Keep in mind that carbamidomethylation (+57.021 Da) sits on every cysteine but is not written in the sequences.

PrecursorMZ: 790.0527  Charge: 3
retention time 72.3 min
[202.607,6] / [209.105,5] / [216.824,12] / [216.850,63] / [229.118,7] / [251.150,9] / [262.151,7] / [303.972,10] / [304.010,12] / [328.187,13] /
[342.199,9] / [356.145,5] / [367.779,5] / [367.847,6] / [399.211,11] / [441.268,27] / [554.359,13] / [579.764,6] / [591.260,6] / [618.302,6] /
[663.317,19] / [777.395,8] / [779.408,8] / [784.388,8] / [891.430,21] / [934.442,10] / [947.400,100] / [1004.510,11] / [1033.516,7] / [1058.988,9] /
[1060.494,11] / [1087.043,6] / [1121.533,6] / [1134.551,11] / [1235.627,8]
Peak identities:
262.15,y2
399.21,y3
663.32,y5
891.43,y7
1004.51,y8
779.41,b7
1134.55,b10
618.30,b11++
784.39,prec-NH3+++
342.20,int(LDL)
356.15,int(PEE)
Rank 1: KPGVYFSPEETELDLTYHSR
Reliability: fairly high, 90%
PTMs: none
Chemical formula: C107H158N26O35
Calculated monoisotopic mass: 2367.1383 Da
Matched intensity: 24%
Backbone bonds with an ion: 8 of 19
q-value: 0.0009
From protein: Glucose-6-phosphate 1-dehydrogenase (g6pd, A0A8M2B959)
Neutral mass: 2367.136 Da
Order not shown by the fragments: K1-S7, P8-E10, D14-L15, T16-Y17, S19-R20

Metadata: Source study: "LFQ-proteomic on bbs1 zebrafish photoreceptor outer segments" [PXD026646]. The sample was taken from Danio rerio. Digestion was done with trypsin. Mass spectrometer: Q Exactive HF. Fragmentation method: HCD.